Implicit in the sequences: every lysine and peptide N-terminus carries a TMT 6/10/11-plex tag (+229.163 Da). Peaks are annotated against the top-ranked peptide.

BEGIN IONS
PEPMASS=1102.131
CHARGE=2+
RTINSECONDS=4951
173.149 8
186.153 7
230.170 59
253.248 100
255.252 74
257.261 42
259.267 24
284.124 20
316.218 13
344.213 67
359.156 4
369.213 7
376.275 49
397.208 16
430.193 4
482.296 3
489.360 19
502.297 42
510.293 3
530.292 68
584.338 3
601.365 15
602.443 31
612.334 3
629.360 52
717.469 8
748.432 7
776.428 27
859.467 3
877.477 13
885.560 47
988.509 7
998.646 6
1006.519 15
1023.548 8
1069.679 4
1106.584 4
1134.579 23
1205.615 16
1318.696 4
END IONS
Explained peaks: y1 (376.275) | y2 (489.360) | y3 (602.443) | y4 (717.469) | y6 (885.560) | y7 (998.646) | y8 (1069.679) | b1 (344.213) | b2 (530.292) | b3 (629.360) | b4 (776.428) | b5 (877.477) | b6 (1006.519) | b7 (1134.579) | b8 (1205.615) | b9 (1318.696) | b3-NH3 (612.334) | b5-H2O (859.467) | b6-H2O (988.509) | a1 (316.218) | a2 (502.297) | a3 (601.365) | a4 (748.432) | a7 (1106.584) | int(PAD) (284.124) | int(TEQ) (359.156) | int(LPAD) (397.208) | int(TEQA) (430.193) | int(PADLI) (510.293) | cleaved tag (230.170)
Peptide matches:
* NWVFTEQALPADLIK - secure
Mods: only the fixed ones
Chemical formula: C98[13C]8H165N21[15N]2O27
Calculated monoisotopic mass: 2202.2454 Da
Share of listed intensity explained: 70%
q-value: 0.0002
Neutral mass: 2202.247 Da

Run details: Sample organism: Lathyrus oleraceus subsp. oleraceus. Sample conditions: material: seed protein isolate. The digest was prepared with trypsin. The measurements were made on Q Exactive.